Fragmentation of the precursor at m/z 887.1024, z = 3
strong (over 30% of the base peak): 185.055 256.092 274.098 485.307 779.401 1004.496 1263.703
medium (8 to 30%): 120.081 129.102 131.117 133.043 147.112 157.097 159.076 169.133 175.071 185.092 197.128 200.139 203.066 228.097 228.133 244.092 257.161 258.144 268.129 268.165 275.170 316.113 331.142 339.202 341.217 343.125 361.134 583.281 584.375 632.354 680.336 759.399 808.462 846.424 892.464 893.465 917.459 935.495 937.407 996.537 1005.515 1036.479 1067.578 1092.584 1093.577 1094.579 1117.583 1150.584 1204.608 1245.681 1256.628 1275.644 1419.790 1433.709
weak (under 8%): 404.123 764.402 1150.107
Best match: DSASPSTSSFC[+57.0215]LGVPVATSSHVPIQK
Assignment confidence: high, 90%
Alternative assignments: none
Formula: C114H183N31O40S; Monoisotopic mass: 2658.2959 Da; Mass error: -4.0 ppm; Matched intensity: 57%; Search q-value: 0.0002; Protein match: Cullin-4B (Cul4b, A2A432); Residues: 146-171; Protein's organism: Mus musculus; Order not shown by the fragments: D1-S2, A3-S4, P5-L12, G13-V14, P15-V16, T18-S19, S20-H21, P23-I24
Assignments: 120.08: imm F, 129.10: y1-H2O, 133.04: imm C(cam), 147.11: y1, 157.10: internal GV, 159.08: internal SA, 169.13: internal VP-CO, 175.07: a2, 185.06: b2-H2O, 185.09: internal SP, 197.13: internal VP, 203.07: b2, 256.09: b3-H2O, 257.16: y2-H2O, 258.14: y2-NH3, 268.17: internal PVA, 275.17: y2, 331.14: internal C[+57.0215]LG, 339.20: internal PIQ, 343.13: b4-H2O, 361.13: b4, 485.31: y4, 584.38: y5, 632.35: y12++, 808.46: y7, 996.54: y9, 1067.58: y10, 1245.68: y12-H2O, 1263.70: y12, 1419.79: y14

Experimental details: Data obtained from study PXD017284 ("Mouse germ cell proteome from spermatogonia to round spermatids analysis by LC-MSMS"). Sampled organism(s): Mus musculus. Proteolysis: trypsin. Spectra were recorded on Q Exactive HF using HCD fragmentation.